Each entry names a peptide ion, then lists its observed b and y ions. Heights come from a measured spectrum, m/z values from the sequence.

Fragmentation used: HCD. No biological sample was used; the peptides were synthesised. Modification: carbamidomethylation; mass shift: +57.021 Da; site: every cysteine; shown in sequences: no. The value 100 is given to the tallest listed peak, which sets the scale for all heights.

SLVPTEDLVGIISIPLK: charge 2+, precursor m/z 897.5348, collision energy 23
147.11: 1 <y1>; 201.12: 13 <b2>; 260.20: 1 <y2>; 300.19: 8 <b3>
357.25: 14 <y3>; 470.33: 2 <y4>; 557.37: 3 <y5>; 627.33: 2 <b6>
670.45: 6 <y6>; 742.36: 1 <b7>; 747.94: 100 <y14^2>; 783.53: 1 <y7>
797.48: 15 <y15^2>; 840.56: 10 <y8>; 855.45: 2 <b8>; 939.62: 4 <y9>
954.51: 3 <b9>; 1011.54: 1 <b10>; 1052.71: 2 <y10>; 1124.62: 3 <b11>
1167.73: 3 <y11>; 1237.70: 2 <b12>; 1296.78: 2 <y12>; 1324.74: 1 <b13>
1397.82: 2 <y13>; 1437.82: 1 <b14>; 1494.88: 25 <y14>

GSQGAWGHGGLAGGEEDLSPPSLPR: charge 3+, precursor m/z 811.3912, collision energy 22
145.06: 1 <b2>; 175.12: 1 <y1>; 272.17: 9 <y2>; 273.12: 1 <b3>
285.17: 2 <y5^2>; 330.14: 2 <b4>; 333.70: 63 <y6^2>; 377.22: 6 <y7^2>
385.26: 2 <y3>; 401.18: 3 <b5>; 433.76: 1 <y8^2>; 472.29: 2 <y4>
540.25: 2 <b12^2>; 555.79: 2 <y10^2>; 569.34: 13 <y5>; 587.26: 2 <b6>
597.28: 2 <b14^2>; 644.28: 1 <b7>; 661.80: 7 <b15^2>; 666.39: 100 <y6>
677.34: 2 <y13^2>; 712.85: 2 <y14^2>; 726.32: 9 <b16^2>; 753.43: 57 <y7>
781.34: 2 <b8>; 783.83: 31 <b17^2>; 840.37: 20 <b18^2>; 883.89: 28 <b19^2>
894.95: 1 <y18^2>; 923.46: 3 <y19^2>; 932.42: 3 <b20^2>; 981.54: 10 <y9>
1008.46: 6 <b11>; 1016.50: 3 <y20^2>; 1052.02: 1 <y21^2>; 1079.50: 8 <b12>
1080.53: 8 <y22^2>; 1110.58: 4 <y10>; 1136.52: 3 <b13>; 1193.54: 2 <b14>
1322.59: 3 <b15>; 1353.66: 1 <y13>; 1566.66: 2 <b17>; 1679.74: 2 <b18>
1766.77: 6 <b19>

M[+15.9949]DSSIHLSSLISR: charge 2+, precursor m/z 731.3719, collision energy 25
175.12: 12 <y1>; 262.15: 18 <y2>; 263.07: 23 <b2>; 350.10: 16 <b3>
375.24: 11 <y3>; 437.13: 12 <b4>; 456.77: 19 <y8^2>; 488.32: 6 <y4>
513.31: 4 <y9^2>; 550.22: 10 <b5>; 556.82: 6 <y10^2>; 575.35: 17 <y5>
600.34: 99 <y11^2>; 657.85: 6 <y12^2>; 662.38: 74 <y6>; 687.28: 33 <b6>
775.47: 56 <y7>; 800.36: 26 <b7>; 887.39: 9 <b8>; 912.53: 100 <y8>
974.42: 6 <b9>; 1025.61: 15 <y9>; 1087.51: 6 <b10>; 1112.64: 14 <y10>
1199.67: 10 <y11>; 1200.59: 7 <b11>; 1287.62: 3 <b12>

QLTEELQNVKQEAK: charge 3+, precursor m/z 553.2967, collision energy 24
147.11: 3 <y1>; 218.15: 13 <y2>; 242.15: 12 <b2>; 302.18: 1 <y5^2>
343.20: 1 <b3>; 347.19: 1 <y3>; 351.71: 1 <y6^2>; 408.73: 5 <y7^2>
472.76: 15 <y8^2>; 475.25: 2 <y4>; 529.30: 38 <y9^2>; 593.82: 62 <y10^2>
601.28: 1 <b5>; 603.35: 5 <y5>; 656.35: 1 <b11^2>; 658.35: 51 <y11^2>
702.41: 1 <y6>; 708.87: 100 <y12^2>; 714.37: 1 <b6>; 720.87: 2 <b12^2>
756.39: 1 <b13^2>; 765.41: 8 <y13^2>; 816.46: 4 <y7>; 944.52: 2 <y8>

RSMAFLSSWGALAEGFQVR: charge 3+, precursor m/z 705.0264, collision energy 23
175.12: 13 <y1>; 274.19: 11 <y2>; 402.25: 14 <y3>; 403.71: 3 <y7^2>
446.22: 2 <b4>; 460.25: 13 <y8^2>; 549.31: 20 <y4>; 562.27: 38 <b10^2>
593.29: 9 <b5>; 597.79: 60 <b11^2>; 606.34: 75 <y5>; 617.32: 9 <y11^2>
654.33: 38 <b12^2>; 689.85: 27 <b13^2>; 706.37: 18 <b6>; 735.38: 79 <y6>
754.37: 18 <b14^2>; 782.88: 8 <b15^2>; 793.40: 13 <b7>; 806.42: 100 <y7>
880.43: 18 <b8>; 919.50: 30 <y8>; 935.47: 8 <y17^2>; 969.98: 7 <b18^2>
990.54: 9 <y9>; 1047.56: 27 <y10>; 1066.51: 10 <b9>; 1123.54: 4 <b10>
1194.57: 35 <b11>

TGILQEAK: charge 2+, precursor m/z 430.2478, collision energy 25
147.11: 4 <y1>; 159.08: 22 <b2>; 218.15: 10 <y2>; 272.16: 23 <b3>
294.67: 2 <y5^2>; 347.19: 8 <y3>; 351.21: 10 <y6^2>; 379.72: 1 <y7^2>
385.24: 2 <b4>; 475.25: 26 <y4>; 513.30: 1 <b5>; 588.34: 100 <y5>
642.35: 1 <b6>; 701.42: 30 <y6>; 713.38: 1 <b7>; 758.44: 33 <y7>

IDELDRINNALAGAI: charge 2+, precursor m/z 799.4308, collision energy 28
132.10: 25 <y1>; 203.14: 28 <y2>; 229.12: 7 <b2>; 260.16: 16 <y3>
331.20: 26 <y4>; 358.16: 9 <b3>; 444.28: 8 <y5>; 471.24: 2 <b4>
485.25: 1 <b8^2>; 515.32: 2 <y6>; 542.28: 25 <b9^2>; 577.79: 100 <b10^2>
634.34: 25 <b11^2>; 669.85: 17 <b12^2>; 698.36: 26 <b13^2>; 733.88: 5 <b14^2>
742.37: 8 <b6>; 855.46: 12 <b7>; 969.50: 9 <b8>; 1012.59: 2 <y10>
1083.54: 11 <b9>; 1127.62: 4 <y11>; 1154.58: 46 <b10>; 1240.70: 4 <y12>
1267.66: 49 <b11>; 1338.70: 30 <b12>; 1369.74: 1 <y13>; 1395.72: 12 <b13>
1466.76: 6 <b14>